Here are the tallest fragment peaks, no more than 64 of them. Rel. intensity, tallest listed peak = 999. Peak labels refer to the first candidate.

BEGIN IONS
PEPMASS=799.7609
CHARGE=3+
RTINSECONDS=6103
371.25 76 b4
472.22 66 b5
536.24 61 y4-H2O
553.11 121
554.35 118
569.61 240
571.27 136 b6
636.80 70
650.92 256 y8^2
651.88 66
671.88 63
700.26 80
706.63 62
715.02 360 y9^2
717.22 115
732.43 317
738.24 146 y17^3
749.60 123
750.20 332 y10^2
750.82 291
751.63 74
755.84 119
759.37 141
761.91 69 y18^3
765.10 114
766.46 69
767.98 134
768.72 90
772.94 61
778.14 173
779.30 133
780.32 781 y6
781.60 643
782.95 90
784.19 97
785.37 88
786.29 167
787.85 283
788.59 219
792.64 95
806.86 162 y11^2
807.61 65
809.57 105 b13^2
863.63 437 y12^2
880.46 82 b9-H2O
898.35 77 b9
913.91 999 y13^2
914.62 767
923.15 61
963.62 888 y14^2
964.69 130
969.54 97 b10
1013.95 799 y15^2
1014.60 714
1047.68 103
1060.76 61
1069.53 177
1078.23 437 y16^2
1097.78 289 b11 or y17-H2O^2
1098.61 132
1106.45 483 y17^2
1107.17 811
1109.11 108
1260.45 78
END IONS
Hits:
- NAGQTVTIIAQYK[+229.1629]PEEYSR	99%
Calculated mass: 2396.2539 Da; Bond coverage: 12 of 18; Neutral mass: 2396.261 Da; Stretches of unproven order: Y12-K13, P14-R19

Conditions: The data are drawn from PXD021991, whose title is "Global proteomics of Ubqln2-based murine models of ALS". Species in the dataset: Homo sapiens and Mus musculus. The study asks how loss or mutation of the proteasome shuttle UBQLN2, linked to familial ALS/FTD, changes the proteome of mouse neural tissue. This dataset is one TMT10-plex of hippocampus from Ubqln2 knockout and wild-type littermate male mice. It was split into 12 high-pH reversed-phase fractions, each analysed by SPS-MS3. Experimental condition: material: hippocampus; tmt channels: Ubqln2 knockout and wild type littermates mixed; method: TMT10-plex SPS-MS3, Orbitrap Fusion; fraction: 3. enzyme=trypsin. The data were collected using CID fragmentation. MS2 resolution: low (0.5 m/z tolerance).